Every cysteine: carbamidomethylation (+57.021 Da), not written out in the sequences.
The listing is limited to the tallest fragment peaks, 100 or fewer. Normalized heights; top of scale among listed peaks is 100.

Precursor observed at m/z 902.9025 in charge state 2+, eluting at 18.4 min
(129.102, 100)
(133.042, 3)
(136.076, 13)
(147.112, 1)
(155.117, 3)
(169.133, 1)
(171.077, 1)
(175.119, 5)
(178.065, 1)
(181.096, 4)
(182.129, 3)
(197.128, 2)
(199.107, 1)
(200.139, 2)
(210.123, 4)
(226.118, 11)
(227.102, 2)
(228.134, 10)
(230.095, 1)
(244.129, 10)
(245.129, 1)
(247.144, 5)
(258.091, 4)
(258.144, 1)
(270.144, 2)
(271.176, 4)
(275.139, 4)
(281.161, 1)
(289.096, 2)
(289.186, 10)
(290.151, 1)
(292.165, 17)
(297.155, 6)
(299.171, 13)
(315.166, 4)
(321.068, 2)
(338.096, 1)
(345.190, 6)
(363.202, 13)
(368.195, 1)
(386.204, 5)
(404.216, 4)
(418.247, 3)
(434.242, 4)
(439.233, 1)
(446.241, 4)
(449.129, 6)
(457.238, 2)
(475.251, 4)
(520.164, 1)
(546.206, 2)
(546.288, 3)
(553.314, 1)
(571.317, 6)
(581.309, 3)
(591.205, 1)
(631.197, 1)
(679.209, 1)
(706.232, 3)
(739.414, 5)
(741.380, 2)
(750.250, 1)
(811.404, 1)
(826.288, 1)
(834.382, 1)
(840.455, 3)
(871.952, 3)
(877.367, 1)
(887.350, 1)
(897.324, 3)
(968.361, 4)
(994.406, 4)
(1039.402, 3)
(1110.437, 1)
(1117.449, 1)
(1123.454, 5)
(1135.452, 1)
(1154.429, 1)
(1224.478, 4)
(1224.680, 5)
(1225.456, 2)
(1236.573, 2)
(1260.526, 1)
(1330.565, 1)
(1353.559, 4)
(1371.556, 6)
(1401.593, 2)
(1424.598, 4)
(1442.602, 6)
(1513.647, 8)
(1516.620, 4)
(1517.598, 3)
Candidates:
1. YKAAFTECCQAADKAA (prob. 0.99)
Formula: C76H117N21O26S2 | Explained intensity: 36% | Cleavages seen: 11 of 15 | Source protein: Albumin (ALB, P02768) | Location: 185-200 | Taxon: Homo sapiens | Neutral mass: 1803.790 Da | Residues whose order the peaks leave open: Y1-K2, C9-Q10, K14-A16
Identified fragments: 133.04: imm. C(cam) | 136.08: imm. Y | 271.18: y3-H2O | 275.14: b2-NH3 | 289.19: y3 | 290.15: int. AAF | 292.17: b2 | 315.17: int. ADK | 345.19: b3-H2O | 363.20: b3 | 386.20: y4-H2O | 404.22: y4 | 418.25: int. KAAF | 434.24: b4 | 449.13: int. CCQ | 457.24: y5-H2O | 475.25: y5 | 520.16: int. CCQA | 546.29: y6 | 553.31: a5 | 581.31: b5 | 811.40: b7 | 834.38: y8 | 994.41: y9 | 1123.45: y10 | 1330.57: b11 | 1353.56: y12-H2O | 1371.56: y12 | 1401.59: b12 | 1424.60: y13-H2O | 1442.60: y13 | 1513.65: y14 | 1516.62: b13

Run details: Sample species: Homo sapiens. Sample details: material: lung tissue; clinical group: lung squamous cell carcinoma tumor; method: label-free LC-MS/MS, Q Exactive, basic reversed-phase fractionation; fraction: bRPLC fraction 06. Peptides were fragmented with HCD.